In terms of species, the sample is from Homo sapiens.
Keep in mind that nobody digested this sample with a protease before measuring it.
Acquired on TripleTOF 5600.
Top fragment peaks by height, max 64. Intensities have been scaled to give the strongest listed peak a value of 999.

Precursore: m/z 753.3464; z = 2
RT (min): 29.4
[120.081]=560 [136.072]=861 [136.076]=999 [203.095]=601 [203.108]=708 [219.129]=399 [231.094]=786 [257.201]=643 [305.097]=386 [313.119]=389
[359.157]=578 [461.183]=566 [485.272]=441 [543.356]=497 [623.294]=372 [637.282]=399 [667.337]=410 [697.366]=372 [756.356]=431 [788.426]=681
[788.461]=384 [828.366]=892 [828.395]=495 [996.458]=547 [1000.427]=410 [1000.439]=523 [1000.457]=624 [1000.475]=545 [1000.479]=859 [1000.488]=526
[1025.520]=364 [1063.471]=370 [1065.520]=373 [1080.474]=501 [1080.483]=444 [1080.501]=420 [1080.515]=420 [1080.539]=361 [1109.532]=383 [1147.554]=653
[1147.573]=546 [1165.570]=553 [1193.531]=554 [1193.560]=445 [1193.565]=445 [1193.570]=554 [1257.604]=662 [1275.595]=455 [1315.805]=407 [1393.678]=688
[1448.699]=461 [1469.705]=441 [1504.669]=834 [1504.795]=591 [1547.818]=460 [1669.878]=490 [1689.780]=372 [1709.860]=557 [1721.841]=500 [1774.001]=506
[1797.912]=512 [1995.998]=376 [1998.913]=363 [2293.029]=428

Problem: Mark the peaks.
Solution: 313.119 (y2), 828.366 (y6), 1000.457 (y8), 1147.554 (y9), 1275.595 (y10), 231.094 (b2), 359.157 (b3), 1080.474 (b9), 1193.560 (b10), 1257.604 (y10-H2O), 1063.471 (b9-NH3), 203.108 (a2), 1165.570 (a10), 120.081 (immonium F), 136.076 (immonium Y)

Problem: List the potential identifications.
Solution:
  TEQFTAMRDLYM [0.99]

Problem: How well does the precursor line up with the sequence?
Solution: The m/z should be 753.3418 in theory, so the error is +6.1 ppm.